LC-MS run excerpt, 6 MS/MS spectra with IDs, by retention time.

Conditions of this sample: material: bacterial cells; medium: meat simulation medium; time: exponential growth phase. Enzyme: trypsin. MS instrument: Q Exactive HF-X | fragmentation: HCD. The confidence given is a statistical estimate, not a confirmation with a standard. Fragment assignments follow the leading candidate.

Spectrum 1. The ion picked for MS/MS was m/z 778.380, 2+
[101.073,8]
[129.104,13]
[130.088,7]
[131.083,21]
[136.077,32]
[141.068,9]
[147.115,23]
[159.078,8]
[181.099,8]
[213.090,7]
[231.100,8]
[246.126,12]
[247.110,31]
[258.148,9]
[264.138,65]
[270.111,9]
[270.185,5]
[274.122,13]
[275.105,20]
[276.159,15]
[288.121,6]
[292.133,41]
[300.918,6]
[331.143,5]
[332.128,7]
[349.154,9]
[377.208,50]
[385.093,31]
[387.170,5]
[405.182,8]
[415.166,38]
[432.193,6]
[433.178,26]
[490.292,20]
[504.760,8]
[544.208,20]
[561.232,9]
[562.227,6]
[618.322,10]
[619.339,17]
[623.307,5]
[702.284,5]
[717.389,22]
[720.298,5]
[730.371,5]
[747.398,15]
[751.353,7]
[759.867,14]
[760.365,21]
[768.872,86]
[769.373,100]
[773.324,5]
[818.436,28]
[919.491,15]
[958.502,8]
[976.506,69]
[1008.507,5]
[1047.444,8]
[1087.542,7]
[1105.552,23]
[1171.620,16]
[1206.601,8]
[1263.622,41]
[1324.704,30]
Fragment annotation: 147.115 y1; 276.159 y2; 377.208 y3; 490.292 y4; 619.339 y5; 747.398 y6; 818.436 y7; 919.491 y8; 976.506 y9; 1105.552 y10; 1206.601 y11; 1263.622 y12; 292.133 b2; 349.154 b3; 129.104 y1-H2O; 130.088 y1-NH3; 258.148 y2-H2O; 730.371 y6-NH3; 958.502 y9-H2O; 1087.542 y10-H2O; 623.307 y12-H2O++; 274.122 b2-H2O; 275.105 b2-NH3; 331.143 b3-H2O; 332.128 b3-NH3; 432.193 b4-H2O; 433.178 b4-NH3; 561.232 b5-H2O; 562.227 b5-NH3; 720.298 b7-NH3; 1047.444 b10-H2O; 101.073 a1; 264.138 a2; 768.872 precursor-H2O++; 131.083 int GT-CO; 141.068 int GT-H2O; 159.078 int GT; 213.090 int TE-H2O; 231.100 int TE; 270.111 int GTE-H2O; 288.121 int GTE; 136.077 immonium Y; 769.373 precursor-H2O++ 13C
Putative peptide: QYGTEGTAQEITEK via the M+1 peak, high
Monoisotopic mass: 1553.7209 Da | Matched intensity: 74%

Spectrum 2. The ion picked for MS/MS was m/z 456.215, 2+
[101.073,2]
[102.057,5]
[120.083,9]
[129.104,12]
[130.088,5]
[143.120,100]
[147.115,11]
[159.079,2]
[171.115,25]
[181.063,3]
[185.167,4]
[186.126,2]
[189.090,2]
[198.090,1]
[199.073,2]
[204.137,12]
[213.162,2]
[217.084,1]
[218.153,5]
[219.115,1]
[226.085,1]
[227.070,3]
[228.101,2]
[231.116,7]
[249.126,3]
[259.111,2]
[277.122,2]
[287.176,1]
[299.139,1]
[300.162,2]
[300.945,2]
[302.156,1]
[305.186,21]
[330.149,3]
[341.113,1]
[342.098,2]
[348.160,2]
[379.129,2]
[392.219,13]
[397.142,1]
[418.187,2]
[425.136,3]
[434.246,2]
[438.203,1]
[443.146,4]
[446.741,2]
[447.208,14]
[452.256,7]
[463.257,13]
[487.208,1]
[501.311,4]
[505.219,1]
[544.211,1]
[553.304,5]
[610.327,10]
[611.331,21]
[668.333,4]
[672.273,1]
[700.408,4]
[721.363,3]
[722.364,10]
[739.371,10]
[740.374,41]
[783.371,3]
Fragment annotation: 147.115 y1; 204.137 y2; 305.186 y3; 452.256 y4; 553.304 y5; 668.333 y6; 129.104 y1-H2O; 130.088 y1-NH3; 186.126 y2-H2O; 287.176 y3-H2O; 434.246 y4-H2O; 226.085 b2-H2O; 227.070 b2-NH3; 341.113 b3-H2O; 342.098 b3-NH3; 443.146 b4-NH3; 101.073 a1; 447.208 precursor-H2O++; 120.083 immonium F
Putative peptide: QDDTFTGK, high
Monoisotopic mass: 910.4032 Da | Matched intensity: 27%

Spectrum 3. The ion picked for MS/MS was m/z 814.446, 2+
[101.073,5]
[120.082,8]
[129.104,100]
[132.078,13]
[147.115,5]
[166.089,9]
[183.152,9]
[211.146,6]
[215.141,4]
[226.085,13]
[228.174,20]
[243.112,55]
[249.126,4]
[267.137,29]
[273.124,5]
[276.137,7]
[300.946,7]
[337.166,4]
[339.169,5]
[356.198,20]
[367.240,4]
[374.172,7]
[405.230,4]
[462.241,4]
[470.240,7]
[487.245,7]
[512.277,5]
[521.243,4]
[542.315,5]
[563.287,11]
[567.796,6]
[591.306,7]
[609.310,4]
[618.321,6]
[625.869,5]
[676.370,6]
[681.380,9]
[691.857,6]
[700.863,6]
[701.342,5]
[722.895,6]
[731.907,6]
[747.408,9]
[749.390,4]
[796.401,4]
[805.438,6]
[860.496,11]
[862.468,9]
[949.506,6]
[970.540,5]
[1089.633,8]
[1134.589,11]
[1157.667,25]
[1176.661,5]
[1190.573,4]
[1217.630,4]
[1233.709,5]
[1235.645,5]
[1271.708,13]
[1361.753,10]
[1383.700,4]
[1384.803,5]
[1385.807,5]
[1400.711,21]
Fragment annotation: 166.089 y1; 267.137 y2; 1190.573 y11; 1400.711 y13; 700.863 y13++; 228.174 b2; 1089.633 b10; 1176.661 b11; 1361.753 b13; 681.380 b13++; 731.907 b14++; 249.126 y2-H2O; 521.243 y5-H2O; 1383.700 y13-NH3; 691.857 y13-H2O++; 211.146 b2-NH3; 722.895 b14-H2O++; 805.438 precursor-H2O++; 273.124 int SGQ; 374.172 int SGQT; 405.230 int PIGH; 101.073 immonium Q; 120.082 immonium F
Putative peptide: VKPIGHWGTISGQTF, fairly high
Monoisotopic mass: 1626.8518 Da | Matched intensity: 30%

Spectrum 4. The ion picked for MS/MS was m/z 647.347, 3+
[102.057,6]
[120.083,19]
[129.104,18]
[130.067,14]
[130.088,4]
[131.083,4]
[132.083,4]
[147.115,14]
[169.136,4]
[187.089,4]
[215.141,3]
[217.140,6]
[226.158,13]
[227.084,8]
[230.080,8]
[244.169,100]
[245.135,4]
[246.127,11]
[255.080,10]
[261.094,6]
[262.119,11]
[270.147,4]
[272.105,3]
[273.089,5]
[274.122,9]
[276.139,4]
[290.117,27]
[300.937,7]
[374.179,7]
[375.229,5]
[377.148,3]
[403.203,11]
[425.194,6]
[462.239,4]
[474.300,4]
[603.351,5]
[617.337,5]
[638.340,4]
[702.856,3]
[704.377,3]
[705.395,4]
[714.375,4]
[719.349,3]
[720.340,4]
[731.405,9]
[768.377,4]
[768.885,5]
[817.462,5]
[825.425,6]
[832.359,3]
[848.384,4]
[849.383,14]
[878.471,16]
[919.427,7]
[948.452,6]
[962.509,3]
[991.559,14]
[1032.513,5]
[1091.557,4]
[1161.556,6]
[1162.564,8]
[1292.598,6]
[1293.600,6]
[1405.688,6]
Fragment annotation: 147.115 y1; 375.229 y3; 474.300 y4; 603.351 y5; 731.405 y6; 878.471 y7; 991.559 y8; 230.080 b2; 720.340 b6; 849.383 b7; 425.194 b7++; 948.452 b8; 129.104 y1-H2O; 130.088 y1-NH3; 714.375 y6-NH3; 832.359 b7-NH3; 102.057 immonium E; 120.083 immonium F
Putative peptide: NDKTFNEVLFQEVLDK via the M+1 peak, fairly high
Monoisotopic mass: 1937.9735 Da | Matched intensity: 29%

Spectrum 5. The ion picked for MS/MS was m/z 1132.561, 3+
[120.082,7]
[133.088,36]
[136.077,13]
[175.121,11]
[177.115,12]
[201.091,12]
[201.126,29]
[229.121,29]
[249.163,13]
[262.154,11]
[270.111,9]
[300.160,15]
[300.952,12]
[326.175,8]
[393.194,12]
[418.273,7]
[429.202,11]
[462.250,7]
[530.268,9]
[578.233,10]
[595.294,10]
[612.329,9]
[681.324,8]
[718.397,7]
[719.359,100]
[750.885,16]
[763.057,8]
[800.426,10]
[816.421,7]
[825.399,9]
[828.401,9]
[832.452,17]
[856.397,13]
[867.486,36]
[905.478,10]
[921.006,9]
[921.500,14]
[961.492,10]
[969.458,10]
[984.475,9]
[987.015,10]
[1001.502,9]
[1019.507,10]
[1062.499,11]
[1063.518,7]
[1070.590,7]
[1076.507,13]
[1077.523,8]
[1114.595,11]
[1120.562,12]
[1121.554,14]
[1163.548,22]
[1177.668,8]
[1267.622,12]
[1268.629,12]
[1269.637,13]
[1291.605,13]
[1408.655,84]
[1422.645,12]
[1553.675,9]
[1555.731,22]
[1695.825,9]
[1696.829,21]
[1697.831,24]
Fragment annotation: 175.121 y1; 262.154 y2; 393.194 y3; 719.359 y6; 832.452 y7; 961.492 y8; 1076.507 y9; 1163.548 y10; 1291.605 y11; 1422.645 y12; 1553.675 y13; 1062.499 b9; 750.885 b13++; 800.426 b14++; 921.006 b16++; 249.163 a2; 136.077 immonium Y
Putative peptide: YINDQTNGRPVLEVLQMMQSDELPTQMSR via the M+2 peak, fairly high
Monoisotopic mass: 3392.6163 Da | Matched intensity: 31%

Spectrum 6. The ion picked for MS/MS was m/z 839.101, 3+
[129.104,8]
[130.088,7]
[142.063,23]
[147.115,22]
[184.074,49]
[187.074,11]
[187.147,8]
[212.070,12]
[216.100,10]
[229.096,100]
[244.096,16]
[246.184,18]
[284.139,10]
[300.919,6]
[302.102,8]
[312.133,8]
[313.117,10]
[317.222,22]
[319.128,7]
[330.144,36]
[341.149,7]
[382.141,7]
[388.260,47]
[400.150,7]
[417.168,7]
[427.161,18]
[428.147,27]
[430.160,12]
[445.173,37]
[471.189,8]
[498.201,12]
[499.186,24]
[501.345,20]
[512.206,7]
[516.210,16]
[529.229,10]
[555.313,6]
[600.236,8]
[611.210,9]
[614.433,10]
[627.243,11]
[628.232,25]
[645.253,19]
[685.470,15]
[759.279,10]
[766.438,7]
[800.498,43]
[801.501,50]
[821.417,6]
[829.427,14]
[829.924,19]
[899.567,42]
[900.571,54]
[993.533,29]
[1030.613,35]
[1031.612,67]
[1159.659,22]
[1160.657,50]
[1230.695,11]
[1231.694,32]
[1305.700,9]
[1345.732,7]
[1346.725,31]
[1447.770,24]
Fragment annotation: 147.115 y1; 1305.700 y11; 993.533 y18++; 187.074 b2; 302.102 b3; 430.160 b4; 529.229 b5; 129.104 y1-H2O; 130.088 y1-NH3; 512.206 b5-NH3
Putative peptide: GEDQVPNEAGLVFYDHVLAELAK via the M+1 peak, fairly high
Monoisotopic mass: 2513.2438 Da | Matched intensity: 9%